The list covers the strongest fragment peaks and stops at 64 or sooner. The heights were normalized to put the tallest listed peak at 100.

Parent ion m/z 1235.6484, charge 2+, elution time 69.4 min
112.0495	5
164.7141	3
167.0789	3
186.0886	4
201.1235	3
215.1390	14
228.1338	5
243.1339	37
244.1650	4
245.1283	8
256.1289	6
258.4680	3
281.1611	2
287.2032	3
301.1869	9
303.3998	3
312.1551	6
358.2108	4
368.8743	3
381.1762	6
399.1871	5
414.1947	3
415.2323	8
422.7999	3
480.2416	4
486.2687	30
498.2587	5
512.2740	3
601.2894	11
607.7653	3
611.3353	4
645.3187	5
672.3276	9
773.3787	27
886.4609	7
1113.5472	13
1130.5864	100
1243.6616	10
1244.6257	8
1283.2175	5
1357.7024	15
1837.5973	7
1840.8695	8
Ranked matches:
1) IELSSVANADINLPFITADANGPK (prob. 0.99)
Modified residues: none | Formula: C109H176N28O37 | Theoretical neutral mass: 2469.2751 Da | Explained intensity: 79% | Bonds covered: 12 of 23 | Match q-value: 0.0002 | Stretches of unproven order: I1-E2, L3-I11, P14-F15, P23-K24
Fragment matches: 186.0886 internal AN; 201.1235 internal LS; 215.1390 a2; 228.1338 internal IN; 243.1339 b2; 244.1650 y2; 245.1283 internal PF; 301.1869 y3; 358.2108 internal LPF; 414.1947 internal NADI; 415.2323 y4; 486.2687 y5; 512.2740 b5-18; 601.2894 y6; 611.3353 b6-18; 645.3187 internal PFITAD; 672.3276 y7; 773.3787 y8; 886.4609 y9; 1113.5472 y11-17; 1130.5864 y11; 1243.6616 y12; 1357.7024 y13

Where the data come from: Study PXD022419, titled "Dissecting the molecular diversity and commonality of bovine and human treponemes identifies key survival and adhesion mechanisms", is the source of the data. The sample: organism: Treponema pedis; material: cell pellet. enzyme=trypsin. Data acquired on Q Exactive.